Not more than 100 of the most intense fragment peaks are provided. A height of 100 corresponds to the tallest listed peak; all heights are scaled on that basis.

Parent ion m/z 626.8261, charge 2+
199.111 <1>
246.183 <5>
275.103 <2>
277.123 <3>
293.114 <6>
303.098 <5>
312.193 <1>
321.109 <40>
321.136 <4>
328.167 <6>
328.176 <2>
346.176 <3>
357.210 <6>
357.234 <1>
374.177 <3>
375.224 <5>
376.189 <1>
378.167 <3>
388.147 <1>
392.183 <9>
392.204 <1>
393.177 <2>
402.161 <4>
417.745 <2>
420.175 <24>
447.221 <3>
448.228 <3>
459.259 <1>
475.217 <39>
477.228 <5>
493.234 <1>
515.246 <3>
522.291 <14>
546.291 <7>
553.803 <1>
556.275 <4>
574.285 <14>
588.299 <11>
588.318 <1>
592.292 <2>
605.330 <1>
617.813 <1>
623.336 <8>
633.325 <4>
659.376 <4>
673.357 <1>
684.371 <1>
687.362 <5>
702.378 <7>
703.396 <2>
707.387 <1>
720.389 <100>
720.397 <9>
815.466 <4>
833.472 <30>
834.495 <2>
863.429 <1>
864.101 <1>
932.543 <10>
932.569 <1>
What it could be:
#1 [Formyl]-EYVLPTFEVK	85%
Elemental formula: C60H89N11O18
Calculated mass: 1251.6387 Da
Cleavages seen: 7 of 9
Precursor neutral mass: 1251.638 Da
Ion assignments:
mz,ion
246.18,y2+
375.22,y3+
522.29,y4+
623.34,y5+
720.39,y6+
833.47,y7+
932.54,y8+
321.11,b2+
420.18,b3+
357.21,y3-H2O+
605.33,y5-H2O+
702.38,y6-H2O+
815.47,y7-H2O+
303.10,b2-H2O+
402.16,b3-H2O+
515.25,b4-H2O+
293.11,a2+
392.18,a3+
617.81,precursor-H2O++
312.19,internal-LPT
328.17,internal-PTF-H2O
346.18,internal-PTF
376.19,internal-FEV
378.17,internal-TFE
459.26,internal-LPTF
475.22,internal-PTFE
574.29,internal-PTFEV

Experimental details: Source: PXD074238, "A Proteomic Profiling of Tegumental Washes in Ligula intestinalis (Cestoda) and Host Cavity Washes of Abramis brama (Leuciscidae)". The study characterises the host–parasite interface between Ligula intestinalis plerocercoids and their fish host, the common bream. Proteomes of tegumental washes from the parasite surface and of body cavity washes from infected and uninfected bream were compared, with each sample run in duplicate. Protease used: trypsin. Analysis was carried out on timsTOF Pro.